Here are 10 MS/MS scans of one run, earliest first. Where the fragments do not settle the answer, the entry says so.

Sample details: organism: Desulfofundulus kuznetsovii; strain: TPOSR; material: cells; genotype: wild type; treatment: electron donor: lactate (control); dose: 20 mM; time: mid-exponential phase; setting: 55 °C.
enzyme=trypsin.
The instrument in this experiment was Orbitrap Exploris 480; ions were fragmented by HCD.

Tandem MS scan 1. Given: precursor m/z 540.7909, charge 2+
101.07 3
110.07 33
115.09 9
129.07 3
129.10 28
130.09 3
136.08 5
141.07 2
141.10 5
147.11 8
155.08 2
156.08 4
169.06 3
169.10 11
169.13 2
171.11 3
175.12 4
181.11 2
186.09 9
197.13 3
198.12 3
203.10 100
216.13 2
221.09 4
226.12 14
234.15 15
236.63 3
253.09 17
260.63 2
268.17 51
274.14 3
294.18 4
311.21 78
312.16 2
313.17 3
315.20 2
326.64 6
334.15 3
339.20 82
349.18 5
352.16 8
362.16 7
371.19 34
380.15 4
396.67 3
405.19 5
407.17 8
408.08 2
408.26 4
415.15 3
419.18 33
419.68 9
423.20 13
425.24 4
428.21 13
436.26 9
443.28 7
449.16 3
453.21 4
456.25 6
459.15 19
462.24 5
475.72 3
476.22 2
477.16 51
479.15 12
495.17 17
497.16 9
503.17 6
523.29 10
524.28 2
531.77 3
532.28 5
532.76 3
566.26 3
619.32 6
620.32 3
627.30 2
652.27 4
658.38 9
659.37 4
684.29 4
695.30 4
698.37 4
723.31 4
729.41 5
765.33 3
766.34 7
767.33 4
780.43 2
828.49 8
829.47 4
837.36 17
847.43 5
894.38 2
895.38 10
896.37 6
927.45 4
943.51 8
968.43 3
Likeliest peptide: HDVAPVLDSK
Certainty: firm, 99%
Alternative assignments: none close
Labelled peaks: 110.07 Imm-H; 129.10 y1-H2O; 130.09 y1-NH3; 147.11 y1; 216.13 y2-H2O; 234.15 y2; 253.09 b2; 260.63 b5(2+); 334.15 b3-H2O; 349.18 y3; 352.16 b3; 405.19 b4-H2O; 423.20 b4; 619.32 b6; 658.38 y6; 729.41 y7; 828.49 y8; 847.43 b8; 943.51 y9

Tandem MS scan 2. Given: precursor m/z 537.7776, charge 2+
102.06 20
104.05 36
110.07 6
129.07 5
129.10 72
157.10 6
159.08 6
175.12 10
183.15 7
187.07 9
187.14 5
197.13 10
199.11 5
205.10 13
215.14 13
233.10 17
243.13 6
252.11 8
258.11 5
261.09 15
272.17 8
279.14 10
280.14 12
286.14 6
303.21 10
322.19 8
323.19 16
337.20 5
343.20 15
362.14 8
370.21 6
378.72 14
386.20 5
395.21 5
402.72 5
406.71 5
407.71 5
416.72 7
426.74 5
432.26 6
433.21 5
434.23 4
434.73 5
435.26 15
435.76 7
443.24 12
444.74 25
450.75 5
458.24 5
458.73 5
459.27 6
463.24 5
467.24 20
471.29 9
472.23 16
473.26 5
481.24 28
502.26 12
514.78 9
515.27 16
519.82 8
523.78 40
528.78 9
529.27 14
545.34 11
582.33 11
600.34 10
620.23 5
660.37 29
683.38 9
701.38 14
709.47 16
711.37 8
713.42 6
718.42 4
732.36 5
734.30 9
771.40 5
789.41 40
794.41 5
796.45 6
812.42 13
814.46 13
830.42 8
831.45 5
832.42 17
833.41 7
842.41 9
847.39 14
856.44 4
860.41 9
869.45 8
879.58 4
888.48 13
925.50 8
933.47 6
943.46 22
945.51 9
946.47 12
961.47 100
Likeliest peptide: ADVEDLEKR
Certainty: firm, 99%
Alternative assignments: none close
Labelled peaks: 102.06 Imm-E; 159.08 a2; 175.12 y1; 187.07 b2; 286.14 b3; 303.21 y2; 386.20 y6-H2O(2+); 395.21 y6(2+); 432.26 y3; 444.74 y7(2+); 502.26 y8(2+); 545.34 y4; 660.37 y5; 771.40 y6-H2O; 789.41 y6; 888.48 y7

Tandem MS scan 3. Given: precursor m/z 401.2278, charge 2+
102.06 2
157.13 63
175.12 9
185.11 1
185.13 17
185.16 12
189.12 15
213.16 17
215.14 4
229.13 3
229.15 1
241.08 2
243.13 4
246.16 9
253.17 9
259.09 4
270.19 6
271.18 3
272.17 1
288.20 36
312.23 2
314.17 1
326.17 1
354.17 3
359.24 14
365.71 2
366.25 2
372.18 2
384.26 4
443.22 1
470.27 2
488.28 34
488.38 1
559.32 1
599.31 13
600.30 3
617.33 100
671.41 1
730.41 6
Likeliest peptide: ALEEALR
Certainty: good, 95%
Alternative assignments: none close
Labelled peaks: 102.06 Imm-E; 157.13 a2; 175.12 y1; 185.13 b2; 215.14 internal LE-CO; 241.08 internal EE-H2O; 243.13 internal LE; 259.09 internal EE; 270.19 y2-H2O; 271.18 y2-NH3; 288.20 y2; 314.17 b3; 354.17 internal LEE-H2O; 359.24 y3; 365.71 y6(2+); 372.18 internal LEE; 443.22 b4; 470.27 y4-H2O; 488.28 y4; 599.31 y5-H2O; 600.30 y5-NH3; 617.33 y5; 730.41 y6

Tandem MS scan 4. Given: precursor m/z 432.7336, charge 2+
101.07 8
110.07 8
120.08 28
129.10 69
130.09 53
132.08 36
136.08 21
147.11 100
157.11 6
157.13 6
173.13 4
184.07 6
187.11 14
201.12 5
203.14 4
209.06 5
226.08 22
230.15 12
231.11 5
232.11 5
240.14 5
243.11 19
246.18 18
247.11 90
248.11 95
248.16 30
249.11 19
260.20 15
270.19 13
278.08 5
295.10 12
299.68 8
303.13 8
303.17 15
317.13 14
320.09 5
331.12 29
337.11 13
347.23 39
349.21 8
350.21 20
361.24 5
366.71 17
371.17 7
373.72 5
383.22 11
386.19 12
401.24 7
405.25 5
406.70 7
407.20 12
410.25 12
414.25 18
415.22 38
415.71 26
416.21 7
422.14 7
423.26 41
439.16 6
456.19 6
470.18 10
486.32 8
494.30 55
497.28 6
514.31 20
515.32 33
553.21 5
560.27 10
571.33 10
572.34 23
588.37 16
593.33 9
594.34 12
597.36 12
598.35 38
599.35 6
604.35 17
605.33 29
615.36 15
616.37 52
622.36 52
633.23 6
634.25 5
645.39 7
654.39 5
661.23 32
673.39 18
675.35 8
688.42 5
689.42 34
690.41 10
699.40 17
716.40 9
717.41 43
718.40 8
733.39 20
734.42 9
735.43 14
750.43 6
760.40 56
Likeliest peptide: NQQFSIK
Certainty: fair, 75%
Alternative assignments: none close
Labelled peaks: 101.07 Imm-Q; 120.08 Imm-F; 129.10 y1-H2O; 130.09 y1-NH3; 147.11 y1; 226.08 b2-NH3; 243.11 b2; 260.20 y2; 303.17 y5-NH3(2+); 347.23 y3; 366.71 y6-H2O(2+); 371.17 b3; 494.30 y4; 604.35 y5-H2O; 605.33 y5-NH3; 622.36 y5; 733.39 y6-NH3

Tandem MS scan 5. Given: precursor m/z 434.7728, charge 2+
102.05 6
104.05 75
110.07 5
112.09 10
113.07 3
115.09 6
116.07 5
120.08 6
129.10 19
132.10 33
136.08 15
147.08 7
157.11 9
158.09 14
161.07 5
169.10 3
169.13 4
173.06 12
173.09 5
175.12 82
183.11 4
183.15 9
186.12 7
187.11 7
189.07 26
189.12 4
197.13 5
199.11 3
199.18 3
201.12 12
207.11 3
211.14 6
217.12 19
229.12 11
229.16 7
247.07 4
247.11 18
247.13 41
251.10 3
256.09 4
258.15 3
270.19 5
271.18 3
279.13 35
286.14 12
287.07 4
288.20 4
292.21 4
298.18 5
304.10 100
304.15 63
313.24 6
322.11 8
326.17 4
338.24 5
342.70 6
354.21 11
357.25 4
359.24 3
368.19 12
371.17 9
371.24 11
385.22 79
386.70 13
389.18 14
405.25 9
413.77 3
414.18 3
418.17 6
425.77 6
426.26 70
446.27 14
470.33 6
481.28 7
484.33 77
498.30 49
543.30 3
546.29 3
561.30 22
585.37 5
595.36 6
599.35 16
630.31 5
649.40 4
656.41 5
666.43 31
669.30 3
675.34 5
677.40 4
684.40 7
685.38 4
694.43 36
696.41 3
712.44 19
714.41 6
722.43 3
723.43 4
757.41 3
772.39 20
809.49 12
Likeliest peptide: RLDLPVR
Certainty: good, 95%
Alternative assignments: none close
Labelled peaks: 112.09 Imm-R-NH3; 157.11 y1-H2O; 158.09 y1-NH3; 175.12 y1; 270.19 b2; 298.18 b5(2+); 326.17 internal DLP; 354.21 y3-NH3; 368.19 b3-NH3; 371.24 y3; 385.22 b3; 425.77 prec-H2O(2+); 426.26 prec-NH3(2+); 481.28 b4-NH3; 484.33 y4; 498.30 b4; 595.36 b5; 599.35 y5; 666.43 a6; 677.40 b6-NH3; 694.43 b6; 712.44 y6

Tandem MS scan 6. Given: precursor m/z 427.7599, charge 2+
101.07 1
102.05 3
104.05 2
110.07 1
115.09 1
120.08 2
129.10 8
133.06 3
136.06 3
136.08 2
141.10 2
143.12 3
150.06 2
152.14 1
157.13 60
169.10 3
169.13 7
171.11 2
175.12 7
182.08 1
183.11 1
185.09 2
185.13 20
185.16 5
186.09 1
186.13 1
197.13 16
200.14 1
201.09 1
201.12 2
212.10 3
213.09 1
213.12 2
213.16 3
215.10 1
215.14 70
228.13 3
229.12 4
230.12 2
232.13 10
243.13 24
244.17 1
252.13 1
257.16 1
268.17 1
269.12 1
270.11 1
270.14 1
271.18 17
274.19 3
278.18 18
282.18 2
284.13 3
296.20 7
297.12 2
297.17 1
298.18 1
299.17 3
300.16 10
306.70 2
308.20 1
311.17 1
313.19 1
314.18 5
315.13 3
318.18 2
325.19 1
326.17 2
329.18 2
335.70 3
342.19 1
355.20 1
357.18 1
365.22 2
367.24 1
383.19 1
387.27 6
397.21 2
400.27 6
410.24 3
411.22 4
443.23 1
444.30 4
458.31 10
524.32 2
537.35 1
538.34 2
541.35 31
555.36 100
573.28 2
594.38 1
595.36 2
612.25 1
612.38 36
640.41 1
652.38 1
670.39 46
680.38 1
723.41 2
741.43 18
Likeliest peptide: IEAPGLVR
Certainty: good, 95%
Alternative assignments: none close
Labelled peaks: 102.05 Imm-E; 175.12 y1; 215.14 a2; 243.13 b2; 257.16 y2-NH3; 268.17 internal PGL; 271.18 y5(2+); 274.19 y2; 306.70 y6(2+); 367.24 internal PGLV; 387.27 y3; 411.22 b4; 524.32 y5-NH3; 541.35 y5; 595.36 y6-NH3; 612.38 y6; 723.41 y7-H2O; 741.43 y7

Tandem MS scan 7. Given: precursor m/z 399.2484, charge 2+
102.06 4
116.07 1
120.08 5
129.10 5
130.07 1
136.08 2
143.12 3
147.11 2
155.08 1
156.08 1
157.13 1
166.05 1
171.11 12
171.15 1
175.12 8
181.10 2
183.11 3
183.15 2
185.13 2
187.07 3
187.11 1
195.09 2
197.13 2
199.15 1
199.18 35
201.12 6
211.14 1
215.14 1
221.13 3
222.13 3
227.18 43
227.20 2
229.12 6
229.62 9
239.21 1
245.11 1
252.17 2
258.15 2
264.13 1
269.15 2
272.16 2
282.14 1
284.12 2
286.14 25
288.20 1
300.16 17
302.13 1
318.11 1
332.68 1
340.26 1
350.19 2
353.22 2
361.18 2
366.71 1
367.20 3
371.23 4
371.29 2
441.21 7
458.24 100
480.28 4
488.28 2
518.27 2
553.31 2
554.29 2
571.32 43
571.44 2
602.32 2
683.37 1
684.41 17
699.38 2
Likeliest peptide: ILIPGER
Certainty: fair, 75%
Alternative assignments: none close
Labelled peaks: 102.06 Imm-E; 155.08 internal PG; 175.12 y1; 183.15 internal IP-CO; 187.07 internal GE; 199.18 a2; 211.14 internal IP; 227.18 b2; 229.62 y4(2+); 284.12 internal PGE; 340.26 b3; 361.18 y3; 441.21 y4-NH3; 458.24 y4; 553.31 y5-H2O; 554.29 y5-NH3; 571.32 y5; 684.41 y6

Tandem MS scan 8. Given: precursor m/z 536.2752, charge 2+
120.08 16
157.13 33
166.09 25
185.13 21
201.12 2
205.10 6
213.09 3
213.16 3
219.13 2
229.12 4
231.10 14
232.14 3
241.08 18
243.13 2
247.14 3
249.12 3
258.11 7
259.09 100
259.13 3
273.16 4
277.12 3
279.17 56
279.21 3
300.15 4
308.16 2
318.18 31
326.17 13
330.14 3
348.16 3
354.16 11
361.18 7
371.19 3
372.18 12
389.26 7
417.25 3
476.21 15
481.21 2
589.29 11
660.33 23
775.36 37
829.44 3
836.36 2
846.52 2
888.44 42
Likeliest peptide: no reliable match

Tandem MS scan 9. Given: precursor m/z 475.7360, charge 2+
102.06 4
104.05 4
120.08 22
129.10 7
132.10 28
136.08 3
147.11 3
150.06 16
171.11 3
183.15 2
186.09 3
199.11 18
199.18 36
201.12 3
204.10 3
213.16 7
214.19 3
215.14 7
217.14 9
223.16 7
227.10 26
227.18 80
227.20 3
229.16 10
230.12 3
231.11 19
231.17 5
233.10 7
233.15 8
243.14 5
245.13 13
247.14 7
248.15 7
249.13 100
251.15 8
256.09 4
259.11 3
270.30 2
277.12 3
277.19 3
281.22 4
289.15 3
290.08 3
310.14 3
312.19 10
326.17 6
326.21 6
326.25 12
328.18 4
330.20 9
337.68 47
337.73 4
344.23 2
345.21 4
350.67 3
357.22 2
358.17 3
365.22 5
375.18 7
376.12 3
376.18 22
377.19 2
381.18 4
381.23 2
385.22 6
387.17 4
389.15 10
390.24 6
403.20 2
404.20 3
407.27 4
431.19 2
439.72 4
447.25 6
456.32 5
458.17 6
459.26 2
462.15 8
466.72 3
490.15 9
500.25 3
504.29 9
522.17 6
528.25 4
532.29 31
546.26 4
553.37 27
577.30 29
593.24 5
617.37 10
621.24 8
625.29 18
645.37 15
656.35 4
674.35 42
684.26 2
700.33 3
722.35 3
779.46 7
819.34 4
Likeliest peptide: unknown

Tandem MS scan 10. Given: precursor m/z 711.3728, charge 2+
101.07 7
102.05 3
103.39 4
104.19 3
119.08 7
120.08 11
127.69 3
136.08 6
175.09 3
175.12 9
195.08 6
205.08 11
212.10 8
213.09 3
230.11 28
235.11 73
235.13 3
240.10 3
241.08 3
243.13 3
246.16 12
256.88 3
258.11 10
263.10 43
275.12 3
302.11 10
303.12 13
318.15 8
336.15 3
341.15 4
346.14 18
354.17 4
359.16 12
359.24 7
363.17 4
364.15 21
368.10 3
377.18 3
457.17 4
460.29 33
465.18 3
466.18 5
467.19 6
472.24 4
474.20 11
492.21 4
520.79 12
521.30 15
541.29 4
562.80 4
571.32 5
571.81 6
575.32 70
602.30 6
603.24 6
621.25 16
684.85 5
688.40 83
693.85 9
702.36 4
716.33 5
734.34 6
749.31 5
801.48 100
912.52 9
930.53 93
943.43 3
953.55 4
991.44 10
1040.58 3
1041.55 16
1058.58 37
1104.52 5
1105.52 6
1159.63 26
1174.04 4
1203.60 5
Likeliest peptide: DFTQELIDTIAR
Certainty: good, 90%
Alternative assignments: none close
Labelled peaks: 101.07 Imm-Q; 102.05 Imm-E; 120.08 Imm-F; 175.12 y1; 212.10 internal TQ-H2O; 230.11 internal TQ; 235.11 a2; 240.10 internal QE-H2O; 243.13 internal EL; 246.16 y2; 258.11 internal QE; 263.10 b2; 336.15 a3; 346.14 b3-H2O; 359.16 internal TQE; 359.24 y3; 364.15 b3; 377.18 internal FTQ; 460.29 y4; 472.24 internal TQEL; 474.20 b4-H2O; 492.21 b4; 520.79 y9-H2O(2+); 521.30 y9-H2O(2+) 13C; 571.32 y10-H2O(2+); 571.81 y10-NH3(2+); 575.32 y5; 603.24 b5-H2O; 621.25 b5; 688.40 y6; 702.36 prec-H2O(2+); 716.33 b6-H2O; 734.34 b6; 801.48 y7; 912.52 y8-H2O; 930.53 y8; 1040.58 y9-H2O; 1041.55 y9-NH3; 1058.58 y9; 1159.63 y10